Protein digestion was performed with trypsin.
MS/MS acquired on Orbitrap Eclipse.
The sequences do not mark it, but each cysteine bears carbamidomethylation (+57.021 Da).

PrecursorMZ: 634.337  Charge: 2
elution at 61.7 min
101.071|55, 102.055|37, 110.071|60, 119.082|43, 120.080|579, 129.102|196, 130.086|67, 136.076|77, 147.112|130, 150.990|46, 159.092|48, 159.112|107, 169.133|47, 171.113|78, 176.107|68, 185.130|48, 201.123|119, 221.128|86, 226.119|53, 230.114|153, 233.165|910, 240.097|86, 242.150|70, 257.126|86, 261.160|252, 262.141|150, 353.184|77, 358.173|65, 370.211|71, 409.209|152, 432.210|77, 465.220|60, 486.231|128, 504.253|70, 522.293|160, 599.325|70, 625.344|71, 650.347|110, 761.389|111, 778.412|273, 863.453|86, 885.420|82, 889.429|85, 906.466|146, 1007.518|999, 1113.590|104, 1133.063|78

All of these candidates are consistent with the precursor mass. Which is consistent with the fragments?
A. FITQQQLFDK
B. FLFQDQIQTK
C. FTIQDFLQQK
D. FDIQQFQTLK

A (FITQQQLFDK).

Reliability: 0.99
Ions assigned: immonium Q = 101.071; immonium F = 120.080; y1-H2O+ = 129.102; y1-NH3+ = 130.086; y1+ = 147.112; internal TQ = 230.114; a2+ = 233.165; internal QL = 242.150; internal QQ = 257.126; b2+ = 261.160; y2+ = 262.141; internal TQQ = 358.173; internal QQL = 370.211; y3+ = 409.209; internal TQQQ = 486.231; y8++ = 504.253; y4+ = 522.293; y5+ = 650.347; y6-NH3+ = 761.389; y6+ = 778.412; y7-NH3+ = 889.429; y7+ = 906.466; y8+ = 1007.518